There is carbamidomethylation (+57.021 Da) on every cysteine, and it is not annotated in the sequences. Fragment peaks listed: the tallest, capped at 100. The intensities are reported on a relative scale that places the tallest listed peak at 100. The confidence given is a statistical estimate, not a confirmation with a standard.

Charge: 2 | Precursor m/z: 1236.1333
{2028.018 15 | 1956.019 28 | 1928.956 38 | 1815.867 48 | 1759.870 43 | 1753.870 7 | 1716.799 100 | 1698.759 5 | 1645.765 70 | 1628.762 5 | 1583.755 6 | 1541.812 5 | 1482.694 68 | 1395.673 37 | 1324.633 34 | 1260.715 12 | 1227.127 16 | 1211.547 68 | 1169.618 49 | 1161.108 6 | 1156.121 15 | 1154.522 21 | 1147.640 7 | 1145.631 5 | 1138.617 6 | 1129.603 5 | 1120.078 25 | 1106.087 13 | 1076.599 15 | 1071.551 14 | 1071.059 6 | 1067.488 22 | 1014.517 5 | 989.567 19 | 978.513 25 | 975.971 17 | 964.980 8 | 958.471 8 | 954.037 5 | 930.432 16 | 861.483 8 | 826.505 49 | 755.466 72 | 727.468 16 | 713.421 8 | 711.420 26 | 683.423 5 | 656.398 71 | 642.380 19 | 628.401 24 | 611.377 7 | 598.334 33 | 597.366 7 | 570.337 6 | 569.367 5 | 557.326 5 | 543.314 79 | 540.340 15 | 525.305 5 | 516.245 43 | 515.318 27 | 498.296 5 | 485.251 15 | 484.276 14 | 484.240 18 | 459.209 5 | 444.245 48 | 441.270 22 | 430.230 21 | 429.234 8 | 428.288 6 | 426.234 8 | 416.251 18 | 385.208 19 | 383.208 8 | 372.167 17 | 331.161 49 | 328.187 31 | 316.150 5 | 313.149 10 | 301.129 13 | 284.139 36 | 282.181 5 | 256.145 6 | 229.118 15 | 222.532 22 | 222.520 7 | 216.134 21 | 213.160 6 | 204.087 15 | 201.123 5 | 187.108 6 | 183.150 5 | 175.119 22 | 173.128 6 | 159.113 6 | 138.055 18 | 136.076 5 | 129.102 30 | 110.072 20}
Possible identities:
1. SKDIVLVAYSALGSHREEPWVD (prob. 0.99)
Modified residues: none; Formula: C111H171N29O35; Monoisotopic mass: 2470.2492 Da; Cleavages seen: 17 of 21; Neutral mass: 2470.252 Da; Order taken from the database: S1-K2, R16-E18, P19-W20
Explained peaks: 1716.799 y15; 543.314 b5; 755.466 b7; 656.398 b6; 1645.765 y14; 1211.547 y10; 1482.694 y13; 331.161 b3; 826.505 b8; 1169.618 b21^2+; 1815.867 y16; 444.245 b4; 516.245 y4; 1928.956 y17; 1395.673 y12; 284.139 int PW; 1324.633 y11; 328.187 int DIV; 1956.019 b18; 515.318 a5; 978.513 b18^2+; 1120.078 b20^2+; 628.401 a6; 441.270 int DIVL; 1067.488 y8; 216.134 b2; 1154.522 y9; 110.072 H immonium; 989.567 b9; 416.251 a4; 727.468 a7; 1227.127 parent-H2O^2+; 930.432 y7; 1076.599 b10; 229.118 int DI; 2028.018 y18; 1260.715 b12; 313.149 b3-H2O; 426.234 b4-H2O; 383.208 int PWV; 964.980 y17^2+; 1147.640 b11; 213.160 int IV; 256.145 int PW-CO; 1161.108 b21-NH3^2+; 1071.059 y19^2+; 525.305 b5-H2O; 1014.517 y18^2+; 201.123 int DI-CO; 136.076 Y immonium

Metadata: Sample species: Homo sapiens. Sample conditions: material: bladder tissue; method: LC-MS/MS, Q Exactive HF. Fragmented using HCD.